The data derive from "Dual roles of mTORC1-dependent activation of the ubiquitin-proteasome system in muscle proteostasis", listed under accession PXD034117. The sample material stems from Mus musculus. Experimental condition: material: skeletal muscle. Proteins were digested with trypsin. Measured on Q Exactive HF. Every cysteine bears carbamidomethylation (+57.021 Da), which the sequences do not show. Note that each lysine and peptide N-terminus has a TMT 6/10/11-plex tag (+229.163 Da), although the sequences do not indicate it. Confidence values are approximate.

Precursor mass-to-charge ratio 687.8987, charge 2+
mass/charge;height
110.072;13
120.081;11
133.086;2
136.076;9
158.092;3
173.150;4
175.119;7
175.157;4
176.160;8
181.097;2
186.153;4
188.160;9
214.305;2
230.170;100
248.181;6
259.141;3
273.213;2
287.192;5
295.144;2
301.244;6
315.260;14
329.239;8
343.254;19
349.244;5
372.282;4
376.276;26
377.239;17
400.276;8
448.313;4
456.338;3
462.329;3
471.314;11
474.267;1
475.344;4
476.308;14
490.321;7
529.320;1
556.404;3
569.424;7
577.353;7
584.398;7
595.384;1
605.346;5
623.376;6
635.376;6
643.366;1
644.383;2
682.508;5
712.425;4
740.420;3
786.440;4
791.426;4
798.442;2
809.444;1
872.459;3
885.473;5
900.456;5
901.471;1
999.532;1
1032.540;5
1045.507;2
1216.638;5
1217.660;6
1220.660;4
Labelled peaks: 376.276 -> y1+ +K, 475.344 -> y2+ +V, 635.376 -> y3+ +C, 798.442 -> y4+ +Y, 885.473 -> y5+ +S, 1032.540 -> y6+ +F, 343.254 -> b1+ +L, 490.321 -> b2+ +F, 577.353 -> b3+ +S, 740.420 -> b4+ +Y, 900.456 -> b5+ +C, 315.260 -> a1+, 462.329 -> a2+, 712.425 -> a4+, 872.459 -> a5+, 120.081 -> Imm-F, 136.076 -> Imm-Y, 230.170 -> intact tag
Likeliest peptide: LFSYCVK, 99%
PTMs: only the fixed ones
Theoretical neutral mass: 1373.7783 Da
Intensity explained: 52%
Bonds covered: 6 of 6
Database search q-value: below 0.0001
From protein: E3 ubiquitin-protein ligase UBR4 (Ubr4, A2AN08)
Location: 4508-4514
Neutral mass: 1373.783 Da
Order not fixed by the main ion series: none
Apparently also in the isolation window: GIALWGGDK, 2+, precursor 687.91. Ions: 400.276 -> b2+, 471.314 -> b3+, 584.398 -> b4+, 605.346 -> y4+, 791.426 -> y5+